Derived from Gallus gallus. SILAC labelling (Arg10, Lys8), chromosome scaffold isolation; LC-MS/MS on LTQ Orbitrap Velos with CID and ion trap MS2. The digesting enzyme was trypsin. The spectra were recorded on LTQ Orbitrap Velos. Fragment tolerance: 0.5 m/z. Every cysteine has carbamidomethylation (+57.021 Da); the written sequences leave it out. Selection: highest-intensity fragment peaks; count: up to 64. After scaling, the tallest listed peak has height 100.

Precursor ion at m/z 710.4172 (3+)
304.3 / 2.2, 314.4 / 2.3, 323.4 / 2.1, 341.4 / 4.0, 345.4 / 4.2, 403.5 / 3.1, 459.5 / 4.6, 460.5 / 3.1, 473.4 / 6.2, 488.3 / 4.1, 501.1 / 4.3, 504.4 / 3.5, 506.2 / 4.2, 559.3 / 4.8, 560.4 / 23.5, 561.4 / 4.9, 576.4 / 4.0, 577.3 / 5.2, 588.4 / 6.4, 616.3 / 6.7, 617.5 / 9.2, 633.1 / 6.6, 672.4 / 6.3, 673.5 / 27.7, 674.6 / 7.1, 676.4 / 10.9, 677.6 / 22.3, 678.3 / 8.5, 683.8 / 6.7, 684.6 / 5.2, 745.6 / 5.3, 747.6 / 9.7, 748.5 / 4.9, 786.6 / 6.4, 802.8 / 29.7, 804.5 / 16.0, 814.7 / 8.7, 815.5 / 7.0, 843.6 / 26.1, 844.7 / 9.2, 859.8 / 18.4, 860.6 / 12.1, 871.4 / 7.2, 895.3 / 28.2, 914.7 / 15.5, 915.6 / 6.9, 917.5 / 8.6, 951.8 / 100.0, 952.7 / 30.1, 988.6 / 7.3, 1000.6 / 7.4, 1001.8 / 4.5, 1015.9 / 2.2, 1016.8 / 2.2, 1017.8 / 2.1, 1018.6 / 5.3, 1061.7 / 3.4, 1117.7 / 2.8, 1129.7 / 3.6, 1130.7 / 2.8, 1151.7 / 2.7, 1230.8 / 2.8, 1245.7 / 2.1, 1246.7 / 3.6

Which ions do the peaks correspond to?
459.5 (y4+), 588.4 (y5+ +E), 814.7 (y7+ +IL), 1230.8 (y10+ +TEW), 802.8 (y13++ +PLY), 859.8 (y14++ +N), 895.3 (y15++ +A), 951.8 (y16++ +L), 677.6 (y17+++ +K), 341.4 (b3+ +VKL), 323.4 (b3-H2O+)

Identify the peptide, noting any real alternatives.
VKLANPLYTEWILEAIKK, 0.99

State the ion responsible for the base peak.
At m/z 951.8 the ion is y16++, which denotes the last 16 residues (LANPLYTEWILEAIKK), charge 2+.

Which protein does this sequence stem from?
Lysine acetyltransferase 6A (KAT6A, A0A8V0Z588), residues 2 to 19.